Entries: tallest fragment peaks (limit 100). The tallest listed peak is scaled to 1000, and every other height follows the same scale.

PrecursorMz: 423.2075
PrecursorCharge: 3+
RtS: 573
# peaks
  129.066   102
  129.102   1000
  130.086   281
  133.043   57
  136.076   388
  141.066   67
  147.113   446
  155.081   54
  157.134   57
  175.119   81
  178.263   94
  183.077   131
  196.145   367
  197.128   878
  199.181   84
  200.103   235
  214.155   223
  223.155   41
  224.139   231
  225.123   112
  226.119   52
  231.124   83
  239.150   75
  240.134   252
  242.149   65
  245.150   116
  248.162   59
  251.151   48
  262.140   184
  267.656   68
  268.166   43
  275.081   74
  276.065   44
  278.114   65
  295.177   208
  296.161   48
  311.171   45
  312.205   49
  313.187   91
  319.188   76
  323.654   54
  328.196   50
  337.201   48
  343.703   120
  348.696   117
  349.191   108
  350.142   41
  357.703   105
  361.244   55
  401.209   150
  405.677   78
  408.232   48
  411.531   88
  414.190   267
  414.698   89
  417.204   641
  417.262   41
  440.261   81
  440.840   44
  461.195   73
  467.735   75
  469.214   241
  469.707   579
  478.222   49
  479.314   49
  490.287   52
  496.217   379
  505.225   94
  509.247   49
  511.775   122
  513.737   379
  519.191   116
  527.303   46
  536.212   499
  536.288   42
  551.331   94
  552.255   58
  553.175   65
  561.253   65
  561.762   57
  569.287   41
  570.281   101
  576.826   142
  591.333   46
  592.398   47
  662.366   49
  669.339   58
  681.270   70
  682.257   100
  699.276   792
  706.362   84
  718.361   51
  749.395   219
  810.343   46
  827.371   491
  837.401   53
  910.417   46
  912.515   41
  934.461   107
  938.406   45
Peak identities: 147.113 = y1 +K; 262.140 = y2 +D; 536.212 = y4 +NC(cam); 699.276 = y5 +Y; 350.142 = y5++; 827.371 = y6 +K; 414.190 = y6++; 478.222 = y7++ +Q; 513.737 = y8++ +A; 570.281 = y9++ +L; 242.149 = b2 +QL; 313.187 = b3 +A; 561.253 = b9++; 129.102 = y1-H2O; 130.086 = y1-NH3; 519.191 = y4-NH3; 681.270 = y5-H2O; 682.257 = y5-NH3; 810.343 = y6-NH3; 405.677 = y6-NH3++; 938.406 = y7-NH3; 469.214 = y7-H2O++; 469.707 = y7-NH3++; 505.225 = y8-NH3++; 561.762 = y9-NH3++; 224.139 = b2-H2O; 225.123 = b2-NH3; 295.177 = b3-H2O; 296.161 = b3-NH3; 551.331 = b5-H2O; 357.703 = b6-H2O++; 552.255 = b9-H2O++; 214.155 = a2; 417.204 = p-H2O+++; 200.103 = int AQ; 275.081 = int NC(cam); 276.065 = int C(cam)D; 278.114 = int YN; 328.196 = int AQK; 553.175 = int YNC(cam)D; 133.043 = Imm-C(cam); 136.076 = Imm-Y
Likeliest peptide: QLAQKYNC(cam)DK - very high, 99%
Modified residues: carbamidomethylation on C8
Molecular formula: C53H86N16O18S
Calculated mass: 1266.6027 Da
Mass error: -1.6 ppm
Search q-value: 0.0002
Order taken from the database: N7-C8

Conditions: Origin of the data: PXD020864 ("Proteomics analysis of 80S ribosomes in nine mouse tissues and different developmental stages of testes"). Source species: Mus musculus. The sample: material: brain; time: adult; extract: 80S ribosome (monosome) proteins. Proteolysis was carried out with trypsin. MS instrument: Orbitrap Fusion Lumos | fragmentation: HCD.